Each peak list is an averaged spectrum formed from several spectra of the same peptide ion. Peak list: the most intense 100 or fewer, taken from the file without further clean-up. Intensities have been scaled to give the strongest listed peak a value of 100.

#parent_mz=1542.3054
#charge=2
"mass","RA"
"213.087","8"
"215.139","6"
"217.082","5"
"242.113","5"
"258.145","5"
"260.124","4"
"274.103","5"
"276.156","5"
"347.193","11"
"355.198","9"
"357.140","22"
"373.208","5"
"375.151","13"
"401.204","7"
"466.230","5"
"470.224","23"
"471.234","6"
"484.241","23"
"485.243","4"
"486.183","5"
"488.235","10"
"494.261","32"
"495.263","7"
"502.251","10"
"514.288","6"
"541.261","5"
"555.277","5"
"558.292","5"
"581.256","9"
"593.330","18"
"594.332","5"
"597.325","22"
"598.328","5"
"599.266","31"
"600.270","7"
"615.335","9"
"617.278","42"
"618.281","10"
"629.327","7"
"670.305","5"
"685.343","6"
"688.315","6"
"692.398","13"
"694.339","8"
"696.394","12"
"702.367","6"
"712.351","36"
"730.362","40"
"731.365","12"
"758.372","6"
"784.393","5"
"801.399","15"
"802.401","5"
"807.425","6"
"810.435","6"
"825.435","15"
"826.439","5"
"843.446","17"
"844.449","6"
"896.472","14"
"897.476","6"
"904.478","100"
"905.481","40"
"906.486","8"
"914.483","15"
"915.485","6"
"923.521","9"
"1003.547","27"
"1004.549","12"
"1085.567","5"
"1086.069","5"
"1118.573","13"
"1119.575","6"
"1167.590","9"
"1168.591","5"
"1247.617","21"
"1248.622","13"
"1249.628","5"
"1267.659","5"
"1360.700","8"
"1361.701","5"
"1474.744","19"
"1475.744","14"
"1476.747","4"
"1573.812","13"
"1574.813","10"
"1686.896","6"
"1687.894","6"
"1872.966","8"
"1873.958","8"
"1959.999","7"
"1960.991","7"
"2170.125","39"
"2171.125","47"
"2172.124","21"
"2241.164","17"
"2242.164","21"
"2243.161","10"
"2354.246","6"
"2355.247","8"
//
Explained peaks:
ion	m/z
y2	276.156
y3	347.193
y4	494.261
y5	593.330
y6	692.398
y7	807.425
y8	904.478
y9	1003.547
y10	1118.573
y11	1247.617
y12	1360.700
y13	1474.744
y14	1573.812
y15	1686.896
y17	1872.966
y18	1959.999
y20	2170.125
y20^2	1085.567
y21	2241.164
y22	2354.246
b2	217.082
b3	274.103
b4	375.151
b5	488.235
b6	617.278
b7	730.362
b8	843.446
b9	914.483
y2-H2O	258.145
b4-H2O	357.140
b5-H2O	470.224
b6-H2O	599.266
b7-H2O	712.351
b8-H2O	825.435
b9-H2O	896.472
a7	702.367
internal PD	213.087
internal TI	215.139
internal TGT-H2O	242.113
internal TGT	260.124
internal PLSG	355.198
internal TGTI	373.208
internal GTIE	401.204
internal PLSGE	484.241
internal PDVVF	558.292
internal PLSGEI	597.325
internal PDVVFA	629.327
b5-H2O+i	471.234
internal PLSGE+i	485.243
y4+i	495.263
y5+i	594.332
internal PLSGEI+i	598.328
b6-H2O+i	600.270
b6+i	618.281
b7+i	731.365
b8-H2O+i	826.439
b8+i	844.449
b9-H2O+i	897.476
y8+i	905.481
y8+2i	906.486
b9+i	915.485
y9+i	1004.549
y20^2+i	1086.069
y10+i	1119.575
y11+i	1248.622
y11+2i	1249.628
y12+i	1361.701
y13+i	1475.744
y13+2i	1476.747
y14+i	1574.813
y15+i	1687.894
y17+i	1873.958
y18+i	1960.991
y20+i	2171.125
y20+2i	2172.124
y21+i	2242.164
y21+2i	2243.161
y22+i	2355.247
Rank 1: DTGTIEIIAPLSGEIVNIEDVPDVVFAEK
How sure: 0.99
Other candidates: none in contention
Modifications: none
Chemical formula: C138H223N31O48
Source protein: PTS system glucose-specific EIIA component (crr, P69783)
Location: 17-45
Protein's organism: Escherichia coli
Order taken from the database: D1-T2, P10-L11, G13-E14, E28-K29

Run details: Organism: Escherichia coli. The fragments were produced by HCD.